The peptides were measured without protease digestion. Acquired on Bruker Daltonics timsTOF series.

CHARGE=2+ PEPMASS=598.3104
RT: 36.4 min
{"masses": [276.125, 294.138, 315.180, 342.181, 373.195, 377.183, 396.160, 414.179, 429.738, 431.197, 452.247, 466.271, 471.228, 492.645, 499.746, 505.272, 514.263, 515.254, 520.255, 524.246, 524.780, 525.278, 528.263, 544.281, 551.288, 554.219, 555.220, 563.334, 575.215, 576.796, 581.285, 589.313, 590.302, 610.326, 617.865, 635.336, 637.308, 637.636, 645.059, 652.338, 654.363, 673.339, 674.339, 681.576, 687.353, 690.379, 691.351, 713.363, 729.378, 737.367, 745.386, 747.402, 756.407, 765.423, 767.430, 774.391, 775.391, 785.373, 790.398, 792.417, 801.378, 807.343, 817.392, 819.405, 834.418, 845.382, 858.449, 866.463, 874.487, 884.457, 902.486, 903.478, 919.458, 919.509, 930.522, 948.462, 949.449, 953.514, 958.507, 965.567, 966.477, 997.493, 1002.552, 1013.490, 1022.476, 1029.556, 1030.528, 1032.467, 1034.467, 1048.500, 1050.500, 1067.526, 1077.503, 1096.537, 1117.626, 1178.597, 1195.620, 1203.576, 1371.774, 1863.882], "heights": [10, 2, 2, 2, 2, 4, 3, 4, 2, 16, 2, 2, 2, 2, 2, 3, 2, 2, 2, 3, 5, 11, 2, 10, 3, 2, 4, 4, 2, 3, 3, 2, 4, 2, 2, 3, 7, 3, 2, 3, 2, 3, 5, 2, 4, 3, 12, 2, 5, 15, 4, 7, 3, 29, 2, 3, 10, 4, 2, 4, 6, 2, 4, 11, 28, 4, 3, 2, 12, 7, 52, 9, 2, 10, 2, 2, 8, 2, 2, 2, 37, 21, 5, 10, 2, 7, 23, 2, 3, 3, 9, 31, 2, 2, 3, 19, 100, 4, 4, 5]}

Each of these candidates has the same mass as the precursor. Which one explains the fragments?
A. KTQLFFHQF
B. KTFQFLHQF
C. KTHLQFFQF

Answer: B

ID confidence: 0.99
Peak annotations: [(294.138, "y2"), (431.197, "y3"), (544.281, "y4"), (691.351, "y5"), (819.405, "y6"), (966.477, "y7"), (1067.526, "y8"), (505.272, "b4"), (652.338, "b5"), (765.423, "b6"), (902.486, "b7"), (1030.528, "b8"), (414.179, "y3-NH3"), (949.449, "y7-NH3"), (1050.500, "y8-NH3"), (747.402, "b6-H2O"), (884.457, "b7-H2O"), (1013.490, "b8-NH3"), (874.487, "a7"), (1002.552, "a8"), (589.313, "precursor-H2O²⁺"), (1195.620, "precursor"), (377.183, "internal-TFQ"), (524.246, "internal-TFQF"), (903.478, "b7+i")]